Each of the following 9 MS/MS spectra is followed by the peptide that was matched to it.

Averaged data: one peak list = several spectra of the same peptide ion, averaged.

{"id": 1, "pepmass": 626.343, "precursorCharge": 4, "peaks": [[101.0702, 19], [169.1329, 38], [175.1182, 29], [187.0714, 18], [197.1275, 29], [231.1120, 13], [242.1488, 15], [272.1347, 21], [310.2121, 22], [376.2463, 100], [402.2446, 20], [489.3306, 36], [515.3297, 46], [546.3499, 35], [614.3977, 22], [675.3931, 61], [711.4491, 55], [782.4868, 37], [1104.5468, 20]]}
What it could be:
1. (itraq8)-ALGEAQDDILQFDAPVLINR, very strong, 99%
Formula: C104[13C]7H180N29[15N]O35; Monoisotopic mass: 2501.3433 Da; Bond coverage: 11 of 19; From protein: Lipoxygenase 2, chloroplastic (LOX2, P38418)
Fragment annotation: 175.1182 y1, 402.2446 y3, 515.3297 y4, 614.3977 y5, 711.4491 y6, 782.4868 y7, 376.2463 b1, 489.3306 b2, 546.3499 b3, 675.3931 b4, 1104.5468 b8, 272.1347 y2-NH3, 169.1329 internal PV-CO, 187.0714 internal GE, 197.1275 internal PV, 242.1488 internal LQ, 310.2121 internal PVL, 101.0702 Imm-Q

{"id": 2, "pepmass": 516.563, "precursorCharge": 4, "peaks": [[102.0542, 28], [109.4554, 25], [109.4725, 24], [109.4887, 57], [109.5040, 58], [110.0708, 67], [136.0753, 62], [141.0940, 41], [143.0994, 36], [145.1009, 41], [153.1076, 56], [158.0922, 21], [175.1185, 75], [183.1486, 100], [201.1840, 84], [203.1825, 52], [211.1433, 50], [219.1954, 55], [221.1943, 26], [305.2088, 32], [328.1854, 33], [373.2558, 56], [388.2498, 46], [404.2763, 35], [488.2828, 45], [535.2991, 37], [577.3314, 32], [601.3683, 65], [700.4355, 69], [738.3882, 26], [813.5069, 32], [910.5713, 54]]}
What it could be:
1. (itraq8)-TEEGK(itraq8)PLVLDVVR, very strong, 99%
Formula: C78[13C]14H159N23[15N]2O27; Monoisotopic mass: 2062.2248 Da; Bond coverage: 7 of 12
Fragment annotation: 175.1185 y1, 373.2558 y3, 488.2828 y4, 601.3683 y5, 700.4355 y6, 910.5713 y8, 535.2991 b2, 577.3314 b5²⁺, 158.0922 y1-NH3, 328.1854 internal VLD, 102.0542 Imm-E, 305.2088 whole tag

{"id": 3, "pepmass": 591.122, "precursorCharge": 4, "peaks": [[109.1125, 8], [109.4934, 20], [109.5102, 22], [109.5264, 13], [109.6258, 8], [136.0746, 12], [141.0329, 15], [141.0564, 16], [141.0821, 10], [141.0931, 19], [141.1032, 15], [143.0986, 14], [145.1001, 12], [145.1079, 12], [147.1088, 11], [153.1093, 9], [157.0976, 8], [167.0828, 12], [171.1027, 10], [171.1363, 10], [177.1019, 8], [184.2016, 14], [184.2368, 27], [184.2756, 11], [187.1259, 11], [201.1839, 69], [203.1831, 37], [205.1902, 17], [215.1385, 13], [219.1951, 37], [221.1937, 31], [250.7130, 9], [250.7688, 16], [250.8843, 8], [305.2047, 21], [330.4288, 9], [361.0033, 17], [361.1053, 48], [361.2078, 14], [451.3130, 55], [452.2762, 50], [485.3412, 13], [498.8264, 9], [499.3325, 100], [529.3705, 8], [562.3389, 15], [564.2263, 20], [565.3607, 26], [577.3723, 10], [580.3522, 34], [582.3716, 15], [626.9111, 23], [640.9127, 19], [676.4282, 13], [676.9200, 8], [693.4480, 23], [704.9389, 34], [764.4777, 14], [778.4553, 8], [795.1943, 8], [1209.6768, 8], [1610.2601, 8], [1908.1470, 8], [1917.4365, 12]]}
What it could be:
1. (itraq8)-FLK(itraq8)PSVAGFLLQ(deam)K(itraq8), very strong, 99%
Formula: C92[13C]21H185N24[15N]3O26; Monoisotopic mass: 2360.4600 Da; Bond coverage: 10 of 12
Fragment annotation: 451.3130 y1, 580.3522 y2, 693.4480 y3, 452.2762 b1, 565.3607 b2, 499.3325 b3²⁺, 640.9127 b6²⁺, 676.4282 b7²⁺, 704.9389 b8²⁺, 778.4553 b9²⁺, 562.3389 y2-H2O, 582.3716 b5-H2O²⁺, 305.2047 whole tag, 676.9200 b7²⁺ iso1

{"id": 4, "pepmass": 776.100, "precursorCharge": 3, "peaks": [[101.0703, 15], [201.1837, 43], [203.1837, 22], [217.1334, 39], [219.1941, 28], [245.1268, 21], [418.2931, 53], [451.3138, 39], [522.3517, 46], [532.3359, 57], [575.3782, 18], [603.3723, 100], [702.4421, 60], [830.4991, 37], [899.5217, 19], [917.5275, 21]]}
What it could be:
1. (itraq8)-LNAVQSPFQDAESIAK(itraq8), very strong, 99%
Formula: C89[13C]14H168N26[15N]2O32; Monoisotopic mass: 2325.2790 Da; Bond coverage: 8 of 15; From protein: Protein PLASTID TRANSCRIPTIONALLY ACTIVE 16, chloroplastic (PTAC16, Q9STF2)
Fragment annotation: 451.3138 y1, 522.3517 y2, 418.2931 b1, 532.3359 b2, 603.3723 b3, 702.4421 b4, 830.4991 b5, 917.5275 b6, 899.5217 b6-H2O, 575.3782 a3, 217.1334 internal PF-CO, 245.1268 internal PF, 101.0703 Imm-Q

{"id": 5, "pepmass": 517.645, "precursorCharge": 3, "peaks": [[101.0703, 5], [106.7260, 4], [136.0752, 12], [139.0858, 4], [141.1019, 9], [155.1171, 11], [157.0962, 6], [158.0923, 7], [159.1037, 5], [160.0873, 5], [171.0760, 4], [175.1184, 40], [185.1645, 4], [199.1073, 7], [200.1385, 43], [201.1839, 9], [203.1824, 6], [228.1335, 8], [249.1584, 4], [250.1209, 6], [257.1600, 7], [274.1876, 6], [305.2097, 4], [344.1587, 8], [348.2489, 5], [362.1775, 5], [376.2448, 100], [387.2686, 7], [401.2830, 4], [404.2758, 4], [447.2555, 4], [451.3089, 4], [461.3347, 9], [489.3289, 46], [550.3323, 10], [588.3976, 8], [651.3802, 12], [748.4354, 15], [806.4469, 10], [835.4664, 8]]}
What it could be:
1. (itraq8)-AIVQSPTYIVR, very strong, 99%
Formula: C64[13C]7H119N18[15N]O19; Monoisotopic mass: 1549.9135 Da; Bond coverage: 10 of 10
Fragment annotation: 175.1184 y1, 274.1876 y2, 387.2686 y3, 550.3323 y4, 651.3802 y5, 748.4354 y6, 835.4664 y7, 376.2448 b1, 489.3289 b2, 588.3976 b3, 158.0923 y1-NH3, 257.1600 y2-NH3, 348.2489 a1, 461.3347 a2, 199.1073 internal PT, 200.1385 internal VQ-CO, 228.1335 internal VQ, 101.0703 Imm-Q, 136.0752 Imm-Y, 305.2097 whole tag

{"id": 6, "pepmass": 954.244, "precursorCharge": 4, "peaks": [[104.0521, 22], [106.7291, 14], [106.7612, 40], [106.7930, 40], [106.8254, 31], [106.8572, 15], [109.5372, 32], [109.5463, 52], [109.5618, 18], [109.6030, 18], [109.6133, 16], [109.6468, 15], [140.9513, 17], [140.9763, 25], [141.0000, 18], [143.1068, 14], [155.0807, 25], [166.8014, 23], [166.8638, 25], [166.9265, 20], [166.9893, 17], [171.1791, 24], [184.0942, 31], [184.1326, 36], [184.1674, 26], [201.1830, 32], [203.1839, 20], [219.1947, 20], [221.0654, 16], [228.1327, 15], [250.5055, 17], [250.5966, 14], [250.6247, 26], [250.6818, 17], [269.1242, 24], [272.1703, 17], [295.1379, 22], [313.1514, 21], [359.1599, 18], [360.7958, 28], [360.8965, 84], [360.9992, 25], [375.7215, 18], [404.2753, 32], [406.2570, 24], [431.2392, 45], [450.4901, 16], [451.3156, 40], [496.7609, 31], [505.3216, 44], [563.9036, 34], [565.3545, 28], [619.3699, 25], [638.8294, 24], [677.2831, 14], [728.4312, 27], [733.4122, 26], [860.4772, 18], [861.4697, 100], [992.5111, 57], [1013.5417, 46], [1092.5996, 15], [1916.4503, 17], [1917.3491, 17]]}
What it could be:
1. (itraq8)-TVNNQMVNATLMNIADNPTNVQLPGMYNK(itraq8), strong, 90%
Formula: C149[13C]14H269N45[15N]2O51S3; Monoisotopic mass: 3812.9473 Da; Bond coverage: 10 of 28; From protein: Ribulose bisphosphate carboxylase/oxygenase activase, chloroplastic (RCA, P10896)
Fragment annotation: 451.3156 y1, 565.3545 y2, 728.4312 y3, 1013.5417 y6, 406.2570 b1, 505.3216 b2, 619.3699 b3, 733.4122 b4, 861.4697 b5, 992.5111 b6, 295.1379 internal NPT-H2O, 313.1514 internal NPT, 104.0521 Imm-M

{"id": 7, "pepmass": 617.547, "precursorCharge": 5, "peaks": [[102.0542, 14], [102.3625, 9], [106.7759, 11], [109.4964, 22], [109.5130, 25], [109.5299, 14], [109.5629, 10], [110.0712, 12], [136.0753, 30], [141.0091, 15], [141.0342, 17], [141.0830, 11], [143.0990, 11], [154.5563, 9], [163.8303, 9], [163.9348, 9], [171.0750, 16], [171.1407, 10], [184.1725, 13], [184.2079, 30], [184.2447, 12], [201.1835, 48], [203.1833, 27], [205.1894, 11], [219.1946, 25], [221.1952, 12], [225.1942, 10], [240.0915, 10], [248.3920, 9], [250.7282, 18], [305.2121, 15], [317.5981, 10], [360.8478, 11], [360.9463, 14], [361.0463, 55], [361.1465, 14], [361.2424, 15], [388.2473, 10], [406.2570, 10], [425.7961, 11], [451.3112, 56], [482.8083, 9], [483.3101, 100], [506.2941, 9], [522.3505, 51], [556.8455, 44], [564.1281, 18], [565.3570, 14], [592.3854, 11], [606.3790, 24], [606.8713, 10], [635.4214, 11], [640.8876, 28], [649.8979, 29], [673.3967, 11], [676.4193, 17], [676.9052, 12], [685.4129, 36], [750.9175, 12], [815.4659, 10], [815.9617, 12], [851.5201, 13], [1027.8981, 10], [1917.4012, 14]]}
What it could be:
1. (itraq8)-LK(itraq8)DFVSAMESSSTIQSEIAK(itraq8), very strong, 99%
Formula: C114[13C]21H227N32[15N]3O43S; Monoisotopic mass: 3082.6988 Da; Bond coverage: 13 of 19; From protein: Serine hydroxymethyltransferase 1, mitochondrial (SHM1, Q9SZJ5)
Fragment annotation: 451.3112 y1, 522.3505 y2, 635.4214 y3, 851.5201 y5, 640.8876 y9²⁺, 425.7961 b2²⁺, 483.3101 b3²⁺, 556.8455 b4²⁺, 606.3790 b5²⁺, 649.8979 b6²⁺, 685.4129 b7²⁺, 750.9175 b8²⁺, 815.4659 b9²⁺, 676.4193 b7-H2O²⁺, 676.9052 b7-NH3²⁺, 102.0542 Imm-E, 305.2121 whole tag, 606.8713 b5²⁺ iso1, 815.9617 b9²⁺ iso1

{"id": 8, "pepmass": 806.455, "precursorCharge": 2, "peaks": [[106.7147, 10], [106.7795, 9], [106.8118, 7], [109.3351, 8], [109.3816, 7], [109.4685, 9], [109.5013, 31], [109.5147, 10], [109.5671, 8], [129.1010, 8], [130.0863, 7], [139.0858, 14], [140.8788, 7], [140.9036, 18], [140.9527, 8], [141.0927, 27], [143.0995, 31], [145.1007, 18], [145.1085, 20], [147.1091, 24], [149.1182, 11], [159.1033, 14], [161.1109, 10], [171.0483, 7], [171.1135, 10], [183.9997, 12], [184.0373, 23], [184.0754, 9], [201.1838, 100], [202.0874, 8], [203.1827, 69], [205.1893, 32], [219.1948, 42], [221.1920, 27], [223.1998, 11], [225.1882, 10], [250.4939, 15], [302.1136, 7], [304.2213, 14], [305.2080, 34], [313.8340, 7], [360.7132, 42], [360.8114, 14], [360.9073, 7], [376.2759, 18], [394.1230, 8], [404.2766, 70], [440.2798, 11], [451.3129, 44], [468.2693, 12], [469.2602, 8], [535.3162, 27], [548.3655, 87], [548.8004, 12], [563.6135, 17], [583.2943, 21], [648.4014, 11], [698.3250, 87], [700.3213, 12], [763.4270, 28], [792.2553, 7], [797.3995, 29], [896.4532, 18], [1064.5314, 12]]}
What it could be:
1. (itraq8)-VMLDWDPK(itraq8), very strong, 99%
Formula: C60[13C]14H118N16[15N]2O19S; Monoisotopic mass: 1610.8952 Da; Bond coverage: 6 of 7; From protein: Small ribosomal subunit protein uS3y (RPS3B, Q9M339)
Fragment annotation: 451.3129 y1, 548.3655 y2, 404.2766 b1, 535.3162 b2, 648.4014 b3, 763.4270 b4, 1064.5314 b6, 305.2080 whole tag

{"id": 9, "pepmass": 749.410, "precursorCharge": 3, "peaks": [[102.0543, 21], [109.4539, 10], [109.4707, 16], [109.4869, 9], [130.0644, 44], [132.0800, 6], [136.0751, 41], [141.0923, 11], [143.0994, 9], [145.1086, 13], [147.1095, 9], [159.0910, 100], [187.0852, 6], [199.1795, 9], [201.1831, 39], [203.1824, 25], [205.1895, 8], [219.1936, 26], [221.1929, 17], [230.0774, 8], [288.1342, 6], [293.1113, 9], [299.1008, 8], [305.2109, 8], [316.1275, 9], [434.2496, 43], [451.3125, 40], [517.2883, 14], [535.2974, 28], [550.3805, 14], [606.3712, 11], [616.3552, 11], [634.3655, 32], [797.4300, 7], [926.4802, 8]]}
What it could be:
1. (itraq8)-ETVYEWELLNDVK(itraq8), very strong, 99%
Formula: C89[13C]14H160N22[15N]2O31; Monoisotopic mass: 2245.2092 Da; Bond coverage: 7 of 12; From protein: Endoplasmin homolog (HSP90-7, Q9STX5)
Fragment annotation: 451.3125 y1, 550.3805 y2, 434.2496 b1, 535.2974 b2, 634.3655 b3, 797.4300 b4, 926.4802 b5, 517.2883 b2-H2O, 616.3552 b3-H2O, 606.3712 a3, 230.0774 internal ND, 288.1342 internal EW-CO, 293.1113 internal YE, 316.1275 internal EW, 102.0543 Imm-E, 136.0751 Imm-Y, 159.0910 Imm-W, 305.2109 whole tag

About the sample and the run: Species: Arabidopsis thaliana. Peptide fragmentation: HCD.